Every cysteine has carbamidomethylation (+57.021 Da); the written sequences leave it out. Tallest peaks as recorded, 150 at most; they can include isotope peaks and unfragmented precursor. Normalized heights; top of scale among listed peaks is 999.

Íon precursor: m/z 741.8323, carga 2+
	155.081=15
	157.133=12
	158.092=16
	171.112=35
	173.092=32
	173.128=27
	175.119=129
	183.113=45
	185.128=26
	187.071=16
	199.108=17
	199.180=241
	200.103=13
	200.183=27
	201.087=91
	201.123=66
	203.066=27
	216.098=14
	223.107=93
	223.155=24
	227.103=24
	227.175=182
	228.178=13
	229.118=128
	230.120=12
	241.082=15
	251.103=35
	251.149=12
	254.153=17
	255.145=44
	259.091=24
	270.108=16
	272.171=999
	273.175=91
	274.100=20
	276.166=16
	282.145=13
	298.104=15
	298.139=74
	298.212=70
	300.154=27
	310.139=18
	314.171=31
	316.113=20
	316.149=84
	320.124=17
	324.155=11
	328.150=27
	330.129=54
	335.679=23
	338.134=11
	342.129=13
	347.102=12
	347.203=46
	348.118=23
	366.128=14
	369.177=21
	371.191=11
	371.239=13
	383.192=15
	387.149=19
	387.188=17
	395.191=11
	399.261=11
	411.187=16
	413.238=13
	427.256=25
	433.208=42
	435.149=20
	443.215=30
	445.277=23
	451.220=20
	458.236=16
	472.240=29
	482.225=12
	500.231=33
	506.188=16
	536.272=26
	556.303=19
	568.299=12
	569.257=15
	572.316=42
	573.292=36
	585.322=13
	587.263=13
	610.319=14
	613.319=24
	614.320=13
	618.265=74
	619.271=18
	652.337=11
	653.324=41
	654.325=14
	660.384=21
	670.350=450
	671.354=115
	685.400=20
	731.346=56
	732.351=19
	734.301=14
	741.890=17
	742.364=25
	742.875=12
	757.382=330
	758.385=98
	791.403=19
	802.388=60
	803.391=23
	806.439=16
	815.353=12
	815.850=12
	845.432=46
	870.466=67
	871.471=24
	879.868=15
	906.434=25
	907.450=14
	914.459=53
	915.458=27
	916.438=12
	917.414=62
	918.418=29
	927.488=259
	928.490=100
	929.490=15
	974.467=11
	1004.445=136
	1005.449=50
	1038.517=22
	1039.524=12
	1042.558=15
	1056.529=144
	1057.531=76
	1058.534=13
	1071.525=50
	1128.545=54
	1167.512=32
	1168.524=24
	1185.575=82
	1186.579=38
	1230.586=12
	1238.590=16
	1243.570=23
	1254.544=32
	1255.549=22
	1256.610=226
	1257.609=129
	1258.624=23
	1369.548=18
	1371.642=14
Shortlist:
1) LDSYSDALCADPR - 65%
2) LDSYSDAICADPR - 35%
Assignments (top candidate): 158.092 [y1-NH3] | 175.119 [y1] | 201.123 [a2] | 229.118 [b2] | 230.120 [b2 isotope] | 255.145 [y2-NH3] | 272.171 [y2] | 273.175 [y2 isotope] | 298.139 [b3-H2O] | 300.154 [internal DAL] | 316.149 [b3] | 320.124 [internal SYS-H2O] | 338.134 [internal SYS] | 347.102 [internal CAD] | 348.118 [internal DSY-H2O] | 366.128 [internal DSY] | 387.188 [internal SDAL] | 458.236 [y4] | 618.265 [y5] | 619.271 [y5 isotope] | 731.346 [y6] | 732.351 [y6 isotope] | 734.301 [b7-H2O] | 802.388 [y7] | 803.391 [y7 isotope] | 917.414 [y8] | 918.418 [y8 isotope] | 1004.445 [y9] | 1005.449 [y9 isotope] | 1167.512 [y10] | 1168.524 [y10 isotope] | 1254.544 [y11] | 1255.549 [y11 isotope]
Probable co-eluting peptide: IIAEEGLSPPEATR, charge 2, m/z 741.89; its peaks: 227.175 [b2] | 276.166 [y2] | 298.212 [b3] | 347.203 [y3] | 427.256 [b4] | 613.319 [b6] | 670.350 [y6] | 757.382 [y7] | 870.466 [y8] | 927.488 [y9] | 1056.529 [y10] | 1185.575 [y11] | 1256.610 [y12]

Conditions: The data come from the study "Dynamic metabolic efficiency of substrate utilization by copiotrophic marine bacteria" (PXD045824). The study covers Alteromonas macleodii and Ruegeria pomeroyi DSS-3. The sample: strain: DSS-3; material: cells; medium: acetate. Digested with trypsin. Note that the instrument was Orbitrap Fusion.